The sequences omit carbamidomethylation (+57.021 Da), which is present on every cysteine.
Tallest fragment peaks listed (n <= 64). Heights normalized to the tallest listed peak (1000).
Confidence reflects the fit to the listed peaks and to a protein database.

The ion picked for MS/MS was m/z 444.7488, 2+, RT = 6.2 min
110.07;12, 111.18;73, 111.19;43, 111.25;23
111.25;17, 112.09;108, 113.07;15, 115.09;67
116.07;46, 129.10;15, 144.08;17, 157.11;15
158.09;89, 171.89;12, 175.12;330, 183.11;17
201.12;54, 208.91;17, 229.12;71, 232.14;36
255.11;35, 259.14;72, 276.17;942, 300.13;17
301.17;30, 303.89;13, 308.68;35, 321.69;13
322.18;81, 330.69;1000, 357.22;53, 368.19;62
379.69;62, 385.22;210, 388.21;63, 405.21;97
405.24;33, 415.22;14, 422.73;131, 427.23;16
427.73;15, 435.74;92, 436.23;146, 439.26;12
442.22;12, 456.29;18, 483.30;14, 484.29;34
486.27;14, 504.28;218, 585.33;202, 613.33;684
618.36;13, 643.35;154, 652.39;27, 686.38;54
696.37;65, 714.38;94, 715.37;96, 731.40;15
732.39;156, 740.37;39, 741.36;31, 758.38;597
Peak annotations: 175.12 -> y1, 276.17 -> y2, 405.21 -> y3, 504.28 -> y4, 330.69 -> y5^2, 388.21 -> y6^2, 229.12 -> b2, 385.22 -> b3, 484.29 -> b4, 613.33 -> b5, 714.38 -> b6, 157.11 -> y1-H2O, 158.09 -> y1-NH3, 259.14 -> y2-NH3, 486.27 -> y4-H2O, 643.35 -> y5-NH3, 321.69 -> y5-H2O^2, 322.18 -> y5-NH3^2, 758.38 -> y6-NH3, 379.69 -> y6-NH3^2, 368.19 -> b3-NH3, 696.37 -> b6-H2O, 201.12 -> a2, 357.22 -> a3, 456.29 -> a4, 585.33 -> a5, 686.38 -> a6, 435.74 -> precursor-H2O^2, 436.23 -> precursor-NH3^2, 112.09 -> immonium R-NH3
Shortlist:
* IDRVETR	99%
Modifications: none
Molecular formula: C36H65N13O13
Monoisotopic mass: 887.4825 Da
Precursor mass error: +0.6 ppm
Intensity explained: 83%
Cleavages seen: 6 of 6
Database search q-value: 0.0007
Source protein: Cytoplasmic dynein 1 heavy chain 1 (DYNC1H1, Q14204)
Position in protein: 557-563
Protein's organism: Homo sapiens
Observed mass: 887.483 Da
Order not shown by the fragments: none

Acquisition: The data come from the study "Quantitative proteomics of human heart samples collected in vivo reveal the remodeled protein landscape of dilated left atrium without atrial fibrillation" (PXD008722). Species: Homo sapiens. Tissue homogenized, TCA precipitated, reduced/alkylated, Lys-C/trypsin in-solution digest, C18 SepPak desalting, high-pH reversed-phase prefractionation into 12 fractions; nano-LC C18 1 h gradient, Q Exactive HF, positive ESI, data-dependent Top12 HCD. Sample conditions: material: right atrium biopsy; clinical group: mitral valve regurgitation; fraction: 7. The enzyme used for digestion was trypsin. The fragmentation method was HCD.